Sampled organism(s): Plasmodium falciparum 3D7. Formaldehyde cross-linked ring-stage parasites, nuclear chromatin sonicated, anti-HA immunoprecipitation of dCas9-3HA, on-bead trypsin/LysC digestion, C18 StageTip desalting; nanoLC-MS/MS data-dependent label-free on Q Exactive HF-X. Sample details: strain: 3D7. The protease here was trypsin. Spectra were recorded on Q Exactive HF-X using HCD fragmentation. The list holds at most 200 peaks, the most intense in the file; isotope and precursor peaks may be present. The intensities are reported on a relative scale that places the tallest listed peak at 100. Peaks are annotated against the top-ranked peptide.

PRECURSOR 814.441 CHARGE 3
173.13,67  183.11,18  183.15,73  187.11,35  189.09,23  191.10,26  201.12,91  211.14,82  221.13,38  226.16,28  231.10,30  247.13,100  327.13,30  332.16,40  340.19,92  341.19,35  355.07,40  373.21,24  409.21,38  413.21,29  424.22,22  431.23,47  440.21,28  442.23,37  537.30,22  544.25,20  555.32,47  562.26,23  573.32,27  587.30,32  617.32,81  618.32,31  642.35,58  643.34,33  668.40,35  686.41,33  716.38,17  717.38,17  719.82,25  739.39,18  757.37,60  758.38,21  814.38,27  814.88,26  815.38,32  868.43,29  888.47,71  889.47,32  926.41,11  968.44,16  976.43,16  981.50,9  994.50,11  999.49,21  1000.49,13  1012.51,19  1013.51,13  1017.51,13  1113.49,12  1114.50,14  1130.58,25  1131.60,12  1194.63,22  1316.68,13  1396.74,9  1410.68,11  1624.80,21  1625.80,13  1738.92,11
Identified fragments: y2 247.13, int(LEP) 340.19, y8 888.47, int(PKTDTV) 642.35, b6-18 555.32, b5-18 442.23, b7-18 668.40, b7 686.41, y8 iso1 889.47, int(PDN) 327.13, int(LPDN) 440.21, b6 573.32, y10 1130.58, b4 373.21, y5 562.26, b12-18 1194.63, y9-18 999.49, b10 1012.51, y9 1017.51, y9-18 iso1 1000.49, y12 1316.68
Leading candidate: TGLTSILPDNISVLEPKTDTVDL (0.90)
Intensity explained: 35%
Bond coverage: 10 of 22
From protein: 40S ribosomal protein S3 (PF3D7_1465900, Q8IKH8)
Location: 199-221
Species: Plasmodium falciparum
Precursor neutral mass: 2440.301 Da
Order not shown by the fragments: T1-T4, S5-I6, P8-N10, S12-V13, P16-T18, D19-V21, D22-L23